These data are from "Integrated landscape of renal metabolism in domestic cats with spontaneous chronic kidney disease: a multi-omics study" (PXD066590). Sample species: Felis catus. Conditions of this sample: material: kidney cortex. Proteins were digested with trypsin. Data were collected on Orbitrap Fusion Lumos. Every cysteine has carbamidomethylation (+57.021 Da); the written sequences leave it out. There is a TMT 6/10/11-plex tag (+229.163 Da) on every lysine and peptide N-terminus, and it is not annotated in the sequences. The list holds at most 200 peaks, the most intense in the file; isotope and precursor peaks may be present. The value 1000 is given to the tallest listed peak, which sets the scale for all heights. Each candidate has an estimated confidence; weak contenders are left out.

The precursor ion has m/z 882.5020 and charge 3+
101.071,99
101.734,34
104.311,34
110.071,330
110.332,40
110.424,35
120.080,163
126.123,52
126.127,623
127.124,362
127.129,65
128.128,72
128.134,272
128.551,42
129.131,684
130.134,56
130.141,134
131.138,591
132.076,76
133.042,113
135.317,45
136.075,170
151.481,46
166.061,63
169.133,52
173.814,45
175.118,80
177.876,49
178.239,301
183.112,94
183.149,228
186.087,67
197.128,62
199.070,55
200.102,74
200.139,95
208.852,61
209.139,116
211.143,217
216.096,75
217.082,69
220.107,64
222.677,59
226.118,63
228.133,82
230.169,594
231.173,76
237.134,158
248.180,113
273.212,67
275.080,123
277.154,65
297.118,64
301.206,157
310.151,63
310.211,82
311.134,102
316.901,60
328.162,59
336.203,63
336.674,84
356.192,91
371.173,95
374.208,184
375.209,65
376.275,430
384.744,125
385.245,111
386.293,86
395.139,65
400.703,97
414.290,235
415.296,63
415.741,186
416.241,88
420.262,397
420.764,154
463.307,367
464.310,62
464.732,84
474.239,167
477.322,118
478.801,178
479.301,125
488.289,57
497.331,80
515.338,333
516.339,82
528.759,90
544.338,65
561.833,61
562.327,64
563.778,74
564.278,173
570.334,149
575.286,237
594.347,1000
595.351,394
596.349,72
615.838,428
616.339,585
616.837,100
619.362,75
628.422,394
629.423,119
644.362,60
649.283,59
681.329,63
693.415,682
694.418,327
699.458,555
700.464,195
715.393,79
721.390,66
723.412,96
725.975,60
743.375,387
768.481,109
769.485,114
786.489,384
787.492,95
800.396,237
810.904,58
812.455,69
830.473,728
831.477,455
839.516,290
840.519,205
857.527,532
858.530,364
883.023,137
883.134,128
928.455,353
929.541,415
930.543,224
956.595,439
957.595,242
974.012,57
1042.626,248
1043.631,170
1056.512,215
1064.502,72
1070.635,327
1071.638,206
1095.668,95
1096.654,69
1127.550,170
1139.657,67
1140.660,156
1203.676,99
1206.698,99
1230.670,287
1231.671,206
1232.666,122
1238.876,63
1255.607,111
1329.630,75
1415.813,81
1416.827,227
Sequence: AITIASAVNCPLYIVHVMSK (0.99)
Modifications: only the fixed ones
Chemical formula: C114[13C]8H203N27[15N]2O31S2
Error: -0.3 ppm
Intensity explained: 64%
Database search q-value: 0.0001
Protein's organism: Felis catus
Precursor neutral mass: 2644.484 Da
Residues the ladder does not order: P11-Y13
Peak labels:
y1 376.275
y2 463.307
y3 594.347
y4 693.415
y5 830.473
y5²⁺ 415.741
y6 929.541
y7 1042.626
y10 1415.813
y15²⁺ 974.012
b1 301.206
b2 414.290
b3 515.338
b4 628.422
b5 699.458
b6 786.489
b7 857.527
b8 956.595
b9 1070.635
b10 1230.670
y5-H2O 812.455
b3-H2O 497.331
b6-H2O 768.481
b7-H2O 839.516
a1 273.212
a2 386.293
int(PL-CO) 183.149
int(VH-CO) 209.139
int(PL) 211.143
int(VH) 237.134
int(NC) 275.080
int(LY) 277.154
int(VHV) 336.203
int(CPL) 371.173
int(PLY) 374.208
int(PLYIVH) 723.412
imm H 110.071
imm C(cam) 133.042
imm Y 136.075
tag ion 230.169
reporter 126.123
reporter 126.127
reporter 127.124
reporter 127.129
reporter 128.128
reporter 128.134
reporter 129.131
reporter 130.134
reporter 130.141
reporter 131.138
tag ion iso1 231.173
int(PLY) iso1 375.209
b2 iso1 415.296
y5²⁺ iso1 416.241
y2 iso1 464.310
b3 iso1 516.339
y3 iso1 595.351
y3 iso2 596.349
b4 iso1 629.423
y4 iso1 694.418
b5 iso1 700.464
b6 iso1 787.492
y5 iso1 831.477
b7-H2O iso1 840.519
b7 iso1 858.530
y6 iso1 930.543
b8 iso1 957.595
y7 iso1 1043.631
b9 iso1 1071.638
b10 iso1 1231.671
b10 iso2 1232.666